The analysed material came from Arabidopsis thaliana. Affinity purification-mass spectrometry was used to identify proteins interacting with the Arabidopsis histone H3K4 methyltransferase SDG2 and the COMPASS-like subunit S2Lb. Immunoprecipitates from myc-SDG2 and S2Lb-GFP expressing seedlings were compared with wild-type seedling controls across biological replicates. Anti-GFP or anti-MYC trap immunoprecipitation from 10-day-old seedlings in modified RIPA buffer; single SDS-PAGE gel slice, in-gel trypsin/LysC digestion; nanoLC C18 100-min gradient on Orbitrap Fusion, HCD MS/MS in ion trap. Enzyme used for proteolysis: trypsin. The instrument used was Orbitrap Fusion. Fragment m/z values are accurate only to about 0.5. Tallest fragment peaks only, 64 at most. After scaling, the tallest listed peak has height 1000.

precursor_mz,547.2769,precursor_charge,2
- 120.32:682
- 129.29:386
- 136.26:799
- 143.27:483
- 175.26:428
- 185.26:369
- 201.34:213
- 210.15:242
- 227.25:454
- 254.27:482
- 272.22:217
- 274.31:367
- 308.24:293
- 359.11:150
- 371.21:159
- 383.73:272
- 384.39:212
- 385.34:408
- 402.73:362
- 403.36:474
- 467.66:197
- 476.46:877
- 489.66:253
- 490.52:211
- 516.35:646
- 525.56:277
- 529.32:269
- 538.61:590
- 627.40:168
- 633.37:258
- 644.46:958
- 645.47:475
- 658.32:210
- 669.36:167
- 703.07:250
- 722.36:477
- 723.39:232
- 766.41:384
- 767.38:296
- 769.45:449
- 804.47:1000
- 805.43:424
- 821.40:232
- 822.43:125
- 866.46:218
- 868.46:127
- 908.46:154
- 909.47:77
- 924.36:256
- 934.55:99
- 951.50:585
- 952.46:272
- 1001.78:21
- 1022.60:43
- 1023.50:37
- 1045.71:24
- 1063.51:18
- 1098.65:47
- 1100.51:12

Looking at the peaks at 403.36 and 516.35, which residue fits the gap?
The observed gap, 112.99, agrees with the residue mass of leucine or isoleucine (L/I), 113.08.

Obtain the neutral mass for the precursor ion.
The value is 1092.539 Da, the product of (m/z − 1.00728) and 2.

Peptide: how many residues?
The peptide is 9 residues long.

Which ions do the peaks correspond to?
175.26,y1
274.31,y2
403.36,y3
516.35,y4
644.46,y5
804.47,y6
402.73,y6^2
951.50,y7
476.46,y7^2
1022.60,y8
143.27,b2
627.40,y5-17
934.55,y7-17
272.22,b3-18
538.61,parent-18^2
120.32,imm F
645.47,y5 13C
805.43,y6 13C
952.46,y7 13C

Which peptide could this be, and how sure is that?
AAFC(cam)QLEVR
Certainty: very strong

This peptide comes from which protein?
Tyrosine aminotransferase (TAT, Q9LVY1), residues 148 to 156 (other genes whose proteins hold it: 1).

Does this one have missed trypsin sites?
None.